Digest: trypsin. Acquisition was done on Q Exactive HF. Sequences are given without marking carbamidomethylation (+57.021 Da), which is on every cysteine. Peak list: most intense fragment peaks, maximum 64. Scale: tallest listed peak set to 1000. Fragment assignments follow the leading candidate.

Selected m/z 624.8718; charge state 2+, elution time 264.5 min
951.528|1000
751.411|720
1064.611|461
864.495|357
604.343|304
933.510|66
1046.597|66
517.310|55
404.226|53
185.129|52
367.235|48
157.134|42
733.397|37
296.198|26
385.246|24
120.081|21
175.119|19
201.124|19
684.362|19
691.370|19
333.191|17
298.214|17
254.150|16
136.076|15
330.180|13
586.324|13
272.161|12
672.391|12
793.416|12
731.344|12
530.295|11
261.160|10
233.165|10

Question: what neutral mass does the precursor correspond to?
1247.729 Da [(m/z − 1.00728) × 2].

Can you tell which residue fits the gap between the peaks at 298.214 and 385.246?
That is a gap of 87.032, so it matches serine (S) (residue mass 87.032).

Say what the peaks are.
Imm-F at 120.081, a(2) at 157.134, y(1) at 175.119, b(2) at 185.129, internal LS at 201.124, internal LF-CO at 233.165, internal SLA-H2O at 254.150, internal LF at 261.160, internal SLA at 272.161, b(3) at 298.214, y(3) at 333.191, b(4)-H2O at 367.235, b(4) at 385.246, y(4) at 404.226, y(5) at 517.310, y(6) at 604.343, y(7)-H2O at 733.397, y(7) at 751.411, y(8) at 864.495, y(9)-H2O at 933.510, y(9) at 951.528, y(10)-H2O at 1046.597, y(10) at 1064.611

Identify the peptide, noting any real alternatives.
ALLSLFSLAASR
How sure: high